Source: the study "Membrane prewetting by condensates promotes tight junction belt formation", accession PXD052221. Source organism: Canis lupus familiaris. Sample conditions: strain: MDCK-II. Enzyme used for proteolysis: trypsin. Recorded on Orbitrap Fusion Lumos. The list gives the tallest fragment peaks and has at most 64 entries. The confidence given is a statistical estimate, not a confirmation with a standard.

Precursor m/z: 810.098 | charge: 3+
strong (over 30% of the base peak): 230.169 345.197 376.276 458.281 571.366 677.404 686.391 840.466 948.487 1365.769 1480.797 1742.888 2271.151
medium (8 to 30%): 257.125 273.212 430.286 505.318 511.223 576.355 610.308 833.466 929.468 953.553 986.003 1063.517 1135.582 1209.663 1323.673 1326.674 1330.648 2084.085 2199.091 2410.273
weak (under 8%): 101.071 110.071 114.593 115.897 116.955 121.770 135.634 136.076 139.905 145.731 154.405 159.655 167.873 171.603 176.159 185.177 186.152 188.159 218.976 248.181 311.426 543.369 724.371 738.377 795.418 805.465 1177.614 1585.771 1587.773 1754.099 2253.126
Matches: {"[TMT6plex]-DLIDFDDRQQIYTAEK[TMT6plex]": "99%"}
Mods: a TMT 6/10/11-plex tag on the N-terminus and a TMT 6/10/11-plex tag on K16 | Theoretical neutral mass: 2427.2687 Da | Bond coverage: 14 of 15 | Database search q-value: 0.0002 | Stretches of unproven order: none
Peak annotations:
y10	1480.797
b4	686.391
tag ion	230.169
b6	948.487
y12	1742.888
y9	1365.769
b1	345.197
y1	376.276
y5	840.466
b2	458.281
y4	677.404
b3	571.366
y3	576.355
y2	505.318
b7	1063.517
y15	2084.085
y6	953.553
b8++	610.308
b5	833.466
y8	1209.663
y13++	929.468
y14++	986.003
int QQ	257.125
a2	430.286
b9-NH3	1330.648
imm Y	136.076
b10++	738.377
a5	805.465
a3	543.369
imm Q	101.071